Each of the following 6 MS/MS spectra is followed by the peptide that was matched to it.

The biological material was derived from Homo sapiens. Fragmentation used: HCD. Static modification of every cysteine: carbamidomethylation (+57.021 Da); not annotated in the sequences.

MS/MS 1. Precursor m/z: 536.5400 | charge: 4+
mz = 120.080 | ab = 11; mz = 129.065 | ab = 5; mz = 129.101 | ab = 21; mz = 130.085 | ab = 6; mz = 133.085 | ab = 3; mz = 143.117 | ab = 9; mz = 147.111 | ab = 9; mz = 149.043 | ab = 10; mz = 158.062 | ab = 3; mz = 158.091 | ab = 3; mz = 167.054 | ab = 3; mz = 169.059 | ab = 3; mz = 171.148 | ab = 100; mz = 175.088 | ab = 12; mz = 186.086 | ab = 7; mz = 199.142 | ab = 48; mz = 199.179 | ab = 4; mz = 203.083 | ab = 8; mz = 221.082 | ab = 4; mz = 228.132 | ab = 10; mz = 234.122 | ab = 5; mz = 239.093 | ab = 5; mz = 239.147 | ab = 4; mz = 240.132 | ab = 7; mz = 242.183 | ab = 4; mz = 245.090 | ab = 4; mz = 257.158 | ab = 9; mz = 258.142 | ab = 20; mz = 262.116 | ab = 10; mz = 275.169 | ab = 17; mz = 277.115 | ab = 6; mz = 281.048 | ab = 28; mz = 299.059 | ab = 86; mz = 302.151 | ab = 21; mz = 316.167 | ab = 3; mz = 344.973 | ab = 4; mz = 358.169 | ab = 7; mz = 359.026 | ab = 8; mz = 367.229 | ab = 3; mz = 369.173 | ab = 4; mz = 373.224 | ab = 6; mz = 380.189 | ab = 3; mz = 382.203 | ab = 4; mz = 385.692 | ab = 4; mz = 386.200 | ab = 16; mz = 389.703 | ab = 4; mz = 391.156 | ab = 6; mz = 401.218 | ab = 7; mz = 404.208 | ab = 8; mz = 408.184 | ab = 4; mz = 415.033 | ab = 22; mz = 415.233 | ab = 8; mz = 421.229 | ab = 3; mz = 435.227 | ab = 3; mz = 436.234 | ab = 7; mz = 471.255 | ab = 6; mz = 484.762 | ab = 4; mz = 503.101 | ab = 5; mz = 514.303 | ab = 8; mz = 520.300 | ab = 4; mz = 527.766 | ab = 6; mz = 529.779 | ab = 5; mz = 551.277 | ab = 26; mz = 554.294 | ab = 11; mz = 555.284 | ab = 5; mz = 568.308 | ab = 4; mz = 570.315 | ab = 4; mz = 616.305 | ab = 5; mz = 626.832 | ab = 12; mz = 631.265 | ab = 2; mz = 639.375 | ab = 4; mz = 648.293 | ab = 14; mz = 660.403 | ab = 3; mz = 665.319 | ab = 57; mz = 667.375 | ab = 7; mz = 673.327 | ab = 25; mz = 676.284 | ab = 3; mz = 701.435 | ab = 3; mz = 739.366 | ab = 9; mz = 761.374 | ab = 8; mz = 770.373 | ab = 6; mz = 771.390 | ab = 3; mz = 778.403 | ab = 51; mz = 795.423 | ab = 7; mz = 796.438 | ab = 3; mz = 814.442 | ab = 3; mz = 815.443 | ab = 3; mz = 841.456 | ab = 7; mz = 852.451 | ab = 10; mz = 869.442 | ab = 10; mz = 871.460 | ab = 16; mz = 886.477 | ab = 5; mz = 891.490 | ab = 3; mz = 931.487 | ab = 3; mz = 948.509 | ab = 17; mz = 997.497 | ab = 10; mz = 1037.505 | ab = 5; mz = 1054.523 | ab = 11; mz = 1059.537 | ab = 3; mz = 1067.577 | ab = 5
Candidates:
1. (ac)-VCVLKGDGPVQGIINFEQK - good, 90%
Theoretical neutral mass: 2142.1143 Da
Source protein: Superoxide dismutase [Cu-Zn] (SOD1, P00441)
Peak annotations:
ion	m/z
immonium F	120.080
y(1)-18	129.101
y(1)-17	130.085
y(1)	147.111
y(2)-18	257.158
y(2)-17	258.142
y(2)	275.169
internal KGDG	358.169
internal DGPV	369.173
internal GPVQ	382.203
y(3)-18	386.200
y(6)^2+	389.703
internal NFE	391.156
y(3)	404.208
y(9)-18^2+	529.779
y(4)	551.277
y(5)-17	648.293
y(5)	665.319
y(6)-17	761.374
y(6)	778.403
y(15)^2+	815.443
y(7)	891.490
y(8)-17	931.487
y(8)	948.509
y(9)-17	1059.537

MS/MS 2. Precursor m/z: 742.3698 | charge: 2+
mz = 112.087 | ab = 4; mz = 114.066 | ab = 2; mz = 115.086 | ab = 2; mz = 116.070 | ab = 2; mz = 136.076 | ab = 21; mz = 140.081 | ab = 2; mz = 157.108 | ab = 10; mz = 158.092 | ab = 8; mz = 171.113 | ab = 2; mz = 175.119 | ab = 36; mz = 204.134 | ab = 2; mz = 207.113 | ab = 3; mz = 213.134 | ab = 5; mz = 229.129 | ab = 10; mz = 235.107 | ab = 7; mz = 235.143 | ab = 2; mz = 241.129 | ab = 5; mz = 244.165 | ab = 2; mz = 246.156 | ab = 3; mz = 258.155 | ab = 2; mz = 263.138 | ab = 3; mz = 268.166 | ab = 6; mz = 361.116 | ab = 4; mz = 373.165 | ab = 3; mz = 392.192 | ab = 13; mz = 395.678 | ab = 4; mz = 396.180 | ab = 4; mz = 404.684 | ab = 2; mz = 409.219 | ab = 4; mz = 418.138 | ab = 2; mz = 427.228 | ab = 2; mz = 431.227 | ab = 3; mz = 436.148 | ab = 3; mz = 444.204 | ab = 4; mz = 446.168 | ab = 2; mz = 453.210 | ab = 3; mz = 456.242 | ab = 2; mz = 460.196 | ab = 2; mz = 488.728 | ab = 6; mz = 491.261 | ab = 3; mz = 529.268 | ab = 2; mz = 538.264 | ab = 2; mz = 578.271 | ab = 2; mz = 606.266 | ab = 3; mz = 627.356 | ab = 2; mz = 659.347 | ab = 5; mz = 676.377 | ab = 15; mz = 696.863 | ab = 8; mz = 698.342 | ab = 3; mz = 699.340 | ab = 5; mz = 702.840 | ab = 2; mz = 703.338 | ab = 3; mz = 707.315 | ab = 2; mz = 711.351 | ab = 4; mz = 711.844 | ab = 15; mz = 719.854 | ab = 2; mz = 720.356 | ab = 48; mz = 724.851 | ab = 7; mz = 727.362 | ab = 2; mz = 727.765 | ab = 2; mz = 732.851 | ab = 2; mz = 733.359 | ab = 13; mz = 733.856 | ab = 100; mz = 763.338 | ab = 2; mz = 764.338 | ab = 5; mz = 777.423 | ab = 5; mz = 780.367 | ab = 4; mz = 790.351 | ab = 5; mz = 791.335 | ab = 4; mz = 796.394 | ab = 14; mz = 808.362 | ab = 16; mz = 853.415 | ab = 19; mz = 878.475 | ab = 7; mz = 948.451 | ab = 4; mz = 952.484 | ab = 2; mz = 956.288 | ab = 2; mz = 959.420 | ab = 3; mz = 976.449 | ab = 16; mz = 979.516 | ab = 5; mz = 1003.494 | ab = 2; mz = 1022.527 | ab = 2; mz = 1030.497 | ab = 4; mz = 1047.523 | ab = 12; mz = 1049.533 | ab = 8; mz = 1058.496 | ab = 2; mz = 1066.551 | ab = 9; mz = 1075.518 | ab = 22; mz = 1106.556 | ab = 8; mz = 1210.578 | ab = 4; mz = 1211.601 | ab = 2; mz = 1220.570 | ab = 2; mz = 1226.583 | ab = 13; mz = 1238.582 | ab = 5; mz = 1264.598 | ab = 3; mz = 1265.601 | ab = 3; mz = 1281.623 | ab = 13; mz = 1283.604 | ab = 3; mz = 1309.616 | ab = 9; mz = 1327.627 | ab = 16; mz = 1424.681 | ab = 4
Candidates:
1. RTCSTTTPAVYAR - firm, 99%
Theoretical neutral mass: 1482.7249 Da
Source protein: Chymotrypsinogen B2 (CTRB2, Q6GPI1)
Peak annotations:
ion	m/z
immonium R-17	112.087
immonium Y	136.076
y(1)-18	157.108
y(1)-17	158.092
internal AV	171.113
y(1)	175.119
internal YA-28	207.113
y(2)-17	229.129
internal YA	235.107
internal VY-28	235.143
b(2)-17	241.129
y(2)	246.156
b(2)	258.155
internal VY	263.138
internal PAV	268.166
y(3)-17	392.192
b(7)-18^2+	395.678
b(7)-18^2+ isotope	396.180
b(7)^2+	404.684
y(3)	409.219
y(8)-17^2+	431.227
b(8)-18^2+	444.204
b(8)^2+	453.210
b(9)^2+	488.728
y(4)-17	491.261
b(10)^2+	538.264
a(5)	578.271
b(5)	606.266
y(6)-17	659.347
y(6)	676.377
b(6)	707.315
precursor-18^2+	733.359
precursor-17^2+	733.856
y(7)	777.423
a(7)	780.367
b(7)-18	790.351
b(7)-17	791.335
b(7)	808.362
y(8)	878.475
a(9)	948.451
b(9)-17	959.420
b(9)	976.449
y(9)	979.516
a(10)	1047.523
y(10)-17	1049.533
b(10)-17	1058.496
y(10)	1066.551
b(10)	1075.518
b(11)-18	1220.570
y(11)	1226.583
b(11)	1238.582
a(12)	1281.623
b(12)	1309.616
y(12)	1327.627

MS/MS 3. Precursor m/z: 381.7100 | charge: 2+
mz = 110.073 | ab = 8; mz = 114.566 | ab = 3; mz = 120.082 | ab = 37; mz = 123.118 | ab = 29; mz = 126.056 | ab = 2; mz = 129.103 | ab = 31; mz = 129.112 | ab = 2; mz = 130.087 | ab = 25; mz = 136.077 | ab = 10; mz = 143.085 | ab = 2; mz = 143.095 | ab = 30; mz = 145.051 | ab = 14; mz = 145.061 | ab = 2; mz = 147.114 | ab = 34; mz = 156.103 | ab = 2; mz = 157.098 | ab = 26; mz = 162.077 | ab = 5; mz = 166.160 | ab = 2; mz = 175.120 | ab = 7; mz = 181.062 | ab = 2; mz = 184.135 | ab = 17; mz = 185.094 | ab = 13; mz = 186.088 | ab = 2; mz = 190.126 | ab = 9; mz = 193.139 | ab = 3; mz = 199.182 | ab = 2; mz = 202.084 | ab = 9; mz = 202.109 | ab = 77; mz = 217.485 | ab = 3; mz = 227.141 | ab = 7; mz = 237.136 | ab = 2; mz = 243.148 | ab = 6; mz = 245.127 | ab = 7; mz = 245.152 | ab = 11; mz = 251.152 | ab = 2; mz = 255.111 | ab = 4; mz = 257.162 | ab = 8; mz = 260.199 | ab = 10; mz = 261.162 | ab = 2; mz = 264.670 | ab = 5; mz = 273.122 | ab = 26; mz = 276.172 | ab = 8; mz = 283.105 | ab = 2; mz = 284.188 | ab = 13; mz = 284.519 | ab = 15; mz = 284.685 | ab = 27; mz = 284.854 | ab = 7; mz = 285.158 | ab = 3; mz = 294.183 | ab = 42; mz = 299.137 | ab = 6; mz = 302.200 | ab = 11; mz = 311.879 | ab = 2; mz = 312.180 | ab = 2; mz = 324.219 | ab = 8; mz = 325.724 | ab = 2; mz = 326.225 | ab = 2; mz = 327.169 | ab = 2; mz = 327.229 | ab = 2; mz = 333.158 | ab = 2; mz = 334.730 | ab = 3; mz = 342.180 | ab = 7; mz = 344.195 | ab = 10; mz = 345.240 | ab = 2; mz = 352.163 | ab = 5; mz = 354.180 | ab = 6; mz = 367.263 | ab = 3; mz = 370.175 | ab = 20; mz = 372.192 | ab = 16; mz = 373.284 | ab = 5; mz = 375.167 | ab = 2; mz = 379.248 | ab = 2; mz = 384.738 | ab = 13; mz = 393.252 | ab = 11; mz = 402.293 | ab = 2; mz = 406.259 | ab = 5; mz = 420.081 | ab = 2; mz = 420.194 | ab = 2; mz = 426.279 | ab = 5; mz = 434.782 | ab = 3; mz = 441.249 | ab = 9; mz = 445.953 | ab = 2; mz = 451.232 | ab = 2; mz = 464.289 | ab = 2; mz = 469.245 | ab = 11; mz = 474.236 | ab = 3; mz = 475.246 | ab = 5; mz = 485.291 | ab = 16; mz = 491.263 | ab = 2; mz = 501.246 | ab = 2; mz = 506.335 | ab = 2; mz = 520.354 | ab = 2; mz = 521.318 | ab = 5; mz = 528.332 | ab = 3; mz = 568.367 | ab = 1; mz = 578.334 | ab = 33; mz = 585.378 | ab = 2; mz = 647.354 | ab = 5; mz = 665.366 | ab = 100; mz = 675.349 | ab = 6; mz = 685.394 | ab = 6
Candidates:
1. PSGGAVFK - good, 90%
Theoretical neutral mass: 761.4072 Da
Source protein: Cilia- and flagella-associated protein 298 (CFAP298, P57076)
Peak annotations:
ion	m/z
immonium F	120.082
y(1)-18	129.103
y(1)-17	130.087
y(1)	147.114
a(2)	157.098
b(2)	185.094
internal GGA	186.088
internal SGG	202.084
y(5)^2+	261.162
internal SGGA	273.122
y(2)-18	276.172
internal GGAV	285.158
y(2)	294.183
b(4)	299.137
a(5)	342.180
b(5)-18	352.163
b(5)	370.175
y(3)	393.252
a(6)	441.249
b(6)-18	451.232
y(4)	464.289
b(6)	469.245
y(6)	578.334
y(7)-18	647.354
y(7)	665.366

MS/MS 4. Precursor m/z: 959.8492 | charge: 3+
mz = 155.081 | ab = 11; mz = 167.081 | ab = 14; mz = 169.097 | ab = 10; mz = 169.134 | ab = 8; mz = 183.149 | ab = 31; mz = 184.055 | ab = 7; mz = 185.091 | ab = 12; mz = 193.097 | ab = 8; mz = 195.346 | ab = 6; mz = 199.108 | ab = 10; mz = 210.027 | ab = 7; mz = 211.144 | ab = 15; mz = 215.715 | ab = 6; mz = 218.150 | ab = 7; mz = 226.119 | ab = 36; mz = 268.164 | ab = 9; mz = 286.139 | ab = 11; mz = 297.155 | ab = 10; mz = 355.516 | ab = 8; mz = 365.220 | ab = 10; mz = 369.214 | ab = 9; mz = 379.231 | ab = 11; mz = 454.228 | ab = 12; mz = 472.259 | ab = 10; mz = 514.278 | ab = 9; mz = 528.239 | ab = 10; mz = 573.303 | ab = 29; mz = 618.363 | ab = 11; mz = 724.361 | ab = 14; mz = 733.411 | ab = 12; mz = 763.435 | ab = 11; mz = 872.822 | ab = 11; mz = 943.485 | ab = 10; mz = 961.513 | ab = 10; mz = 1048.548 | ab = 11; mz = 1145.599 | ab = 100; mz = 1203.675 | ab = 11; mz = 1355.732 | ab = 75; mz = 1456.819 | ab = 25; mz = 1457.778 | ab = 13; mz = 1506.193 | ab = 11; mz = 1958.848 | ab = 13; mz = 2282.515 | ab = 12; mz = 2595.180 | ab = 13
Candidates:
1. TTTPLPAVSGSPGAAITPLPSTQNGPVFAK - good, 90%
Theoretical neutral mass: 2876.5284 Da
Source protein: Crk-like protein (CRKL, P46109)
Peak annotations:
ion	m/z
internal PG	155.081
internal PA	169.097
internal PL-28	183.149
b(2)-18	185.091
internal TP	199.108
internal PL	211.144
y(2)	218.150
internal PGA	226.119
b(3)-18	286.139
internal PGAA	297.155
y(3)	365.220
y(9)-18^2+	472.259
y(11)^2+	573.303
y(6)	618.363
b(8)-18	763.435
y(9)	961.513
y(10)	1048.548
y(11)	1145.599
y(13)	1355.732

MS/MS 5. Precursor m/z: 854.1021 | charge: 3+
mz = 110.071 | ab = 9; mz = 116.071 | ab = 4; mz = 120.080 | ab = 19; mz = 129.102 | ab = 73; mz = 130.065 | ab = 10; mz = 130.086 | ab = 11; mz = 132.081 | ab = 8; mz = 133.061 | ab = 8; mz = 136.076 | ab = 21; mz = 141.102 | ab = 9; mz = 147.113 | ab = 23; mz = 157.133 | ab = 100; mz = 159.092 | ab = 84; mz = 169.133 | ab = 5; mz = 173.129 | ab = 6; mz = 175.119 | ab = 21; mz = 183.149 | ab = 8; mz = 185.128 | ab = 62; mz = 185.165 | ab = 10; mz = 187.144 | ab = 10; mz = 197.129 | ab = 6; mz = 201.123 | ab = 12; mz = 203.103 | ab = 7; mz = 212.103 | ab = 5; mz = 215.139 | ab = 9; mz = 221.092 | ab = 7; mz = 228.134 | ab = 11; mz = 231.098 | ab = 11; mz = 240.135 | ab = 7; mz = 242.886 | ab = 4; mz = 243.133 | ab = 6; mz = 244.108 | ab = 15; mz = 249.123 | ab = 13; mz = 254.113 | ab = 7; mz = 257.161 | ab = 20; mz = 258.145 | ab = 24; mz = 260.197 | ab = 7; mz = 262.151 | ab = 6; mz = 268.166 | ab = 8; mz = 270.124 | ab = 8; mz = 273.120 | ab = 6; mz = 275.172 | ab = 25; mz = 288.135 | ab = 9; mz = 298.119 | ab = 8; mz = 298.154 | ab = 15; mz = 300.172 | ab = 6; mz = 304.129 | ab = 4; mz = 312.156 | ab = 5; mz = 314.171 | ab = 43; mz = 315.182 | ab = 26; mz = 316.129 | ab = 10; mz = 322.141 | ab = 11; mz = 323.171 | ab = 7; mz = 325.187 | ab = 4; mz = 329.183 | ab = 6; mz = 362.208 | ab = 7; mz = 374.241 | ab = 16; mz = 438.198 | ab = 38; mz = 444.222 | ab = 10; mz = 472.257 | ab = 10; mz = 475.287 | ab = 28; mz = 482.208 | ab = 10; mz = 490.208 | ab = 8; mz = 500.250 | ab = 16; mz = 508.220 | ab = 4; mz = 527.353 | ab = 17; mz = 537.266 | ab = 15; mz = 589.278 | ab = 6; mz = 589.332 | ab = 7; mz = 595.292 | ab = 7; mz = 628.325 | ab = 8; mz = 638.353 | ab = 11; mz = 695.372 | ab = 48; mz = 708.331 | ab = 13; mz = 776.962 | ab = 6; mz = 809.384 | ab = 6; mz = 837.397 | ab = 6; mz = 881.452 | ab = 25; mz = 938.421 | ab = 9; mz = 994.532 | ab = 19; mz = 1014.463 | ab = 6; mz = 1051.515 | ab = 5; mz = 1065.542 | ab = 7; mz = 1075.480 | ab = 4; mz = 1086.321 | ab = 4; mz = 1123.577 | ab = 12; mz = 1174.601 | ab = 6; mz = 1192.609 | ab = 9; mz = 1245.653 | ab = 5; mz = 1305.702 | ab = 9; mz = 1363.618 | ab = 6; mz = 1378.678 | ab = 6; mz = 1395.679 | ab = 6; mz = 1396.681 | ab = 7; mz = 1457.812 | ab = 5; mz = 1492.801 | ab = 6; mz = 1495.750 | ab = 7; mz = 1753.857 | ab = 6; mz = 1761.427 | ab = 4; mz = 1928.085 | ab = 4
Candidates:
1. ALEWKPPQDVGNTELWGYTVQK picked at isotope +1 - good, 90%
Theoretical neutral mass: 2558.2805 Da
Source protein: Myosin-binding protein C, cardiac-type (MYBPC3, Q14896)
Peak annotations:
ion	m/z
y(1)-18	129.102
y(1)-17	130.086
immonium Y	136.076
y(1)	147.113
a(2)	157.133
immonium W	159.092
internal TV-28	173.129
b(2)	185.128
internal TV	201.123
internal TE-28	203.103
internal LE-28	215.139
internal GY	221.092
internal VQ	228.134
internal TE	231.098
internal LE	243.133
internal WG	244.108
y(2)-18	257.161
y(2)-17	258.145
internal GNT	273.120
y(2)	275.172
internal EW-28	288.135
internal EW-18	298.119
internal LW	300.172
internal GYT-18	304.129
b(3)	314.171
internal WK	315.182
internal EW	316.129
internal GYT	322.141
internal PPQ	323.171
internal TVQ	329.183
y(3)	374.241
internal PPQD	438.198
internal EWK	444.222
a(4)	472.257
y(4)	475.287
b(4)	500.250
internal WGYT	508.220
internal PPQDV	537.266
y(5)	638.353
y(6)	695.372
y(7)	881.452
y(8)	994.532
b(9)	1065.542
y(9)	1123.577
y(12)	1395.679
y(12) isotope	1396.681

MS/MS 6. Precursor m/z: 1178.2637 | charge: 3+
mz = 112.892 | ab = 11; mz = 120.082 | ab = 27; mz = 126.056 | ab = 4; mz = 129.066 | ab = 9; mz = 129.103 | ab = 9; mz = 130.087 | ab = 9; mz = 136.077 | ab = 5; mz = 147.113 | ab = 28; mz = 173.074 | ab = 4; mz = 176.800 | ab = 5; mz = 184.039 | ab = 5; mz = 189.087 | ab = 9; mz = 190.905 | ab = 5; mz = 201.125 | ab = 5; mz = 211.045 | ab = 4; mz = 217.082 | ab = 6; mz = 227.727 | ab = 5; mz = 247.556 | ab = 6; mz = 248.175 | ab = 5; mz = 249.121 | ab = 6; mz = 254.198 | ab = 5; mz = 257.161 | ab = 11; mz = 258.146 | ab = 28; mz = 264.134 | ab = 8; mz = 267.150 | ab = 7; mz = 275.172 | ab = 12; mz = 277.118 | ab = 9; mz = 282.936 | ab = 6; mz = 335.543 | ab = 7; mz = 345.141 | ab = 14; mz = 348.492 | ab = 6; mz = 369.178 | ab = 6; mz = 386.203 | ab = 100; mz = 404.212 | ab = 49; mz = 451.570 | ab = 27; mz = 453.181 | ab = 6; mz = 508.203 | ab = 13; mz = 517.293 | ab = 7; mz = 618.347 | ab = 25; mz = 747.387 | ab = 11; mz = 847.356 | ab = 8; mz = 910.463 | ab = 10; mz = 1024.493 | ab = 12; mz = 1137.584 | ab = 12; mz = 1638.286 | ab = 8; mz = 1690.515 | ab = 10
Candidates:
1. (ac)-NKSEKYISENILVLDIFFEALNYETIEQK - good, 90%
Theoretical neutral mass: 3531.8025 Da
Source protein: Acid-sensing ion channel 2 (ASIC2, Q16515)
Peak annotations:
ion	m/z
immonium F	120.082
a(1)	129.066
y(1)-18	129.103
y(1)-17	130.087
immonium Y	136.077
y(1)	147.113
internal SE-28	189.087
internal IS	201.125
internal SE	217.082
internal FE-28	249.121
a(2)	257.161
y(2)-17	258.146
b(2)-18	267.150
y(2)	275.172
internal FE	277.118
y(3)-18	386.203
y(3)	404.212
internal NYET	508.203
y(4)	517.293
y(5)	618.347
y(6)	747.387
y(7)	910.463
y(8)	1024.493
y(9)	1137.584